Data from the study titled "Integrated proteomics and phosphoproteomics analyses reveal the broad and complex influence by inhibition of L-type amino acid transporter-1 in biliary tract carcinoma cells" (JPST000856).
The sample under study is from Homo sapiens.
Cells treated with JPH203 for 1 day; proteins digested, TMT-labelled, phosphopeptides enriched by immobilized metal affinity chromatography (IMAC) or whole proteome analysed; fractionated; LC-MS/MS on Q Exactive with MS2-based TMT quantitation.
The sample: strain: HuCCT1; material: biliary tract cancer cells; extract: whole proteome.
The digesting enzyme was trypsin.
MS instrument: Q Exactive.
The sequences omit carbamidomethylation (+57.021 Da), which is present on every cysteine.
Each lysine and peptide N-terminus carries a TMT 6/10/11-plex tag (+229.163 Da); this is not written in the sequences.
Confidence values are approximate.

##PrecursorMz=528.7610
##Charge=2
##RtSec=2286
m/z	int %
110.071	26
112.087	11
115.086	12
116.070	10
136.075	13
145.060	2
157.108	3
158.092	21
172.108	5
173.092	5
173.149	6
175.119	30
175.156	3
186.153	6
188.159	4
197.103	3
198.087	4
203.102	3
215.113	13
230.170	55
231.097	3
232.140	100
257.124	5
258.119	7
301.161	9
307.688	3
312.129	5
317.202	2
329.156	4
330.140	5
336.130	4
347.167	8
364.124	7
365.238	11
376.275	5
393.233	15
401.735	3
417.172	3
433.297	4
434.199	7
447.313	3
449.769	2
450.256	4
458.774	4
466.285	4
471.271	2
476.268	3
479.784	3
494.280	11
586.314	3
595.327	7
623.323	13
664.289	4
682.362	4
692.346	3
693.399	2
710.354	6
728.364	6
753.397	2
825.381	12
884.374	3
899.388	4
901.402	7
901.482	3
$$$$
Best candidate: YTQ[Deamidated]SN[Deamidated]GR
How sure: very strong
Close rivals: nothing close
Elemental formula: C41[13C]4H70N11[15N]O17
Calculated mass: 1055.5086 Da
Precursor mass error: -1.1 ppm
Order not shown by the fragments: none
Ions assigned: imm. R-NH3 112.087, imm. Y 136.075, y1-H2O 157.108, y1-NH3 158.092, y1 175.119, int. TQ[Deamidated]-CO 203.102, y2-NH3 215.113, intact tag 230.170, int. TQ[Deamidated] 231.097, y2 232.140, y3-H2O 329.156, y3-NH3 330.140, y3 347.167, a1 365.238, b1 393.233, y4-NH3 417.172, y4 434.199, a2 466.285, b2-H2O 476.268, b2 494.280, a3 595.327, b3 623.323, y6 664.289, a4 682.362, b4-H2O 692.346, b4 710.354, b5 825.381